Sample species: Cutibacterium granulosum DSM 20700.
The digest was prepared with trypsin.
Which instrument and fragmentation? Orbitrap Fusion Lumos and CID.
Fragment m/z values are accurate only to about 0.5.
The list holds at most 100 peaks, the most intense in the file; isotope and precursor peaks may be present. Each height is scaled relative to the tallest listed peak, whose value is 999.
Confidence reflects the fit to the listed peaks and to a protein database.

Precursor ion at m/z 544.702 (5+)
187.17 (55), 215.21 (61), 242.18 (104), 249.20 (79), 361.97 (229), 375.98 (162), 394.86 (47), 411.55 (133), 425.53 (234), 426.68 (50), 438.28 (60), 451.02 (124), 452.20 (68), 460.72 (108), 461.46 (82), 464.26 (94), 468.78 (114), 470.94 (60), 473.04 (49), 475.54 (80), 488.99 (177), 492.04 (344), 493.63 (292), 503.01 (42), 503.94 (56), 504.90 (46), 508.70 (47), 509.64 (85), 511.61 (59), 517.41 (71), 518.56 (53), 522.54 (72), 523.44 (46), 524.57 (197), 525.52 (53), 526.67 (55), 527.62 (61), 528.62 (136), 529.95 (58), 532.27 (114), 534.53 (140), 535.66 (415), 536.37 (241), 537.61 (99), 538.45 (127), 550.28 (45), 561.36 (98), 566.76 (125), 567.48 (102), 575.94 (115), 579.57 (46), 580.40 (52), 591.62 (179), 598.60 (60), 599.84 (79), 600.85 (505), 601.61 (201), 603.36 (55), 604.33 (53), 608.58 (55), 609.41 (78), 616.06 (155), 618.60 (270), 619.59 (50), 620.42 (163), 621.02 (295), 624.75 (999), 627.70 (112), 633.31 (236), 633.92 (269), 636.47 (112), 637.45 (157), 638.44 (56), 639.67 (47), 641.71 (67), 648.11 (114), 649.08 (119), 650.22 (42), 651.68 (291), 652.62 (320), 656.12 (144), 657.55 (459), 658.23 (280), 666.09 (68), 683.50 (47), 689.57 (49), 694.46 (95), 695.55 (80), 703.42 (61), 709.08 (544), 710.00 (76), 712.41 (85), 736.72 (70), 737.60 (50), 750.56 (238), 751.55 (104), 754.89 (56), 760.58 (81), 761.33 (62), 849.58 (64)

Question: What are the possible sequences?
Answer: LQAKPVIVATQM(ox)LESM(ox)IHAPRPTR [high, 99%]

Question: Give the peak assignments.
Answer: 712.41 y12²⁺ | 600.85 y15³⁺ +TQM(ox) | 624.75 y16³⁺ +A | 657.55 y17³⁺ +V | 242.18 b2 +LQ | 538.45 b5 +AKP | 637.45 b6 +V | 750.56 b7 +I | 375.98 b7²⁺ | 849.58 b8 +V | 425.53 b8²⁺ | 649.08 b12²⁺ | 620.42 b6-NH3 | 638.44 b6 iso1 | 751.55 b7 iso1

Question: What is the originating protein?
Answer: Pyruvate kinase (L860_01990, A0A9X5LWA9), residues 253 to 276; the same sequence is also encoded elsewhere (other genes: 1).

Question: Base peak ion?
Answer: The m/z 624.75 peak is y16³⁺, meaning the last 16 residues (ATQMLESMIHAPRPTR), charge 3+.

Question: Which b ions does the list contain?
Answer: b2, b5, b6, b7, b8 and b12.

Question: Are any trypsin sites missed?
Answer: None.